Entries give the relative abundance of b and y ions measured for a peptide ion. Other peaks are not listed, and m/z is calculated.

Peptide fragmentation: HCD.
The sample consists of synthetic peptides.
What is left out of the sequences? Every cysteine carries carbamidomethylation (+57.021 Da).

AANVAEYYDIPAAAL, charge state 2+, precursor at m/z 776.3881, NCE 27
132.102	19	y1
143.081	11	b2
203.139	38	y2
257.124	22	b3
274.176	10	y3
356.193	22	b4
427.230	13	b5
442.266	100	y5
555.350	7	y6
556.273	20	b6
719.336	17	b7
833.440	5	y8
882.399	9	b8
996.504	3	y9
997.426	25	b9
1110.510	42	b10
1278.600	5	b12
1349.637	4	b13

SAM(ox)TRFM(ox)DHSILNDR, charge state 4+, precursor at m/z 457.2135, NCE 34
159.076	38	b2
175.119	58	y1
259.140	2	y4²⁺
290.146	6	y2
306.112	2	b3
404.189	40	y3
427.728	12	y7²⁺
437.194	2	b11³⁺
507.581	10	y12³⁺
517.273	100	y4
551.245	4	b14³⁺
555.229	10	b9²⁺
556.592	20	y13³⁺
580.271	14	y14³⁺
598.745	7	b10²⁺
630.357	54	y5
632.293	2	y10²⁺
710.344	2	y11²⁺
717.389	70	y6
760.867	2	y12²⁺
854.448	4	y7
969.475	2	y8
972.391	2	b8

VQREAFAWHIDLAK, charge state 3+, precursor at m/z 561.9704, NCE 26
147.113	47	y1
218.150	12	y2
228.134	2	b2
331.234	32	y3
348.706	49	y6²⁺
384.235	3	b3
401.714	6	b7²⁺
441.745	28	y7²⁺
446.261	13	y4
477.264	12	y8²⁺
494.754	7	b8²⁺
513.278	5	b4
550.798	5	y9²⁺
559.345	53	y5
563.283	54	b9²⁺
584.315	11	b5
586.317	5	y10²⁺
619.825	15	b10²⁺
677.339	100	b11²⁺
696.404	54	y6
731.383	18	b6
733.881	49	b12²⁺
769.399	73	b13²⁺
792.918	5	y13²⁺
802.421	57	b7
882.483	16	y7
953.520	5	y8
988.500	33	b8

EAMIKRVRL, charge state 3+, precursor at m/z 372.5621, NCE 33
132.102	31	y1
272.190	5	y4²⁺
288.203	4	y2
336.237	100	y5²⁺
387.271	7	y3
392.779	87	y6²⁺
458.300	80	y7²⁺
492.792	3	b8²⁺
493.818	32	y8²⁺